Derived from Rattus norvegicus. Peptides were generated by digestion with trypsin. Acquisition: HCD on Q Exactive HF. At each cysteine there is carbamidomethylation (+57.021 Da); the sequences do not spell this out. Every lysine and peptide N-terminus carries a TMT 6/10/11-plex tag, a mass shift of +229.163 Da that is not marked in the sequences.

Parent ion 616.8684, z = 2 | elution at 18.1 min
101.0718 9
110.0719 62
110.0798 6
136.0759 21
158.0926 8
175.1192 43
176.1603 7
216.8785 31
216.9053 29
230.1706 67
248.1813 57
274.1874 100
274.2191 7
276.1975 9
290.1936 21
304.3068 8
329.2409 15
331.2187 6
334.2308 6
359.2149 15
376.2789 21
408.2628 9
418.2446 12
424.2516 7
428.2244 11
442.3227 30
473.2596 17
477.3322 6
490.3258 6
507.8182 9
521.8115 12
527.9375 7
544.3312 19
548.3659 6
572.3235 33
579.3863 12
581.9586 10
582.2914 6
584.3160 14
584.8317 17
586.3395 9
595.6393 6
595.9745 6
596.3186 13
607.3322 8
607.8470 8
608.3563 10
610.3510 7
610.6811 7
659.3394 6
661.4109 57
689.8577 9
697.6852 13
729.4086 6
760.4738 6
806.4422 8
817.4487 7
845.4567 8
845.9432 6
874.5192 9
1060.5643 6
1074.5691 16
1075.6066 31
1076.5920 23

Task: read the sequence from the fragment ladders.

For precursor m/z 616.8684 and charge 2+: neutral mass 1231.722 Da.

y-ion series, C-terminus onward, starting at 19.018 (water plus a proton):
y1 376.2789: +357.2611 = K(+229.16)
y2 477.3322: +101.0533 = T
y4 661.4109: +184.0787 = a gap that may be P + S (this step gives no order)
y5 760.4738: +99.0629 = V
y6 874.5192: +114.0454 = N
Subtract the last y ion from the whole peptide (MH+): 358.21 = E with the terminal +229.16

b-ion ladder, read starting at the N-terminus, from a single proton (1.007):
b1 359.2149: +358.2076 = E with the terminal +229.16
b2 473.2596: +114.0447 = N
b3 572.3235: +99.0639 = V

Partial sequence: ENV[184.0787]TK.

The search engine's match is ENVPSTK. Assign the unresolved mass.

PS weighs 184.085, for the gap of 184.0787.
Calculated mass 1231.718 Da; observed 1231.722 Da.

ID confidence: 95%
Interpreted peaks:
376.28: y1
477.33: y2
661.41: y4
760.47: y5
874.52: y6
359.21: b1
473.26: b2
572.32: b3
331.22: a1
544.33: a3
608.36: parent-NH3++
230.17: tag ion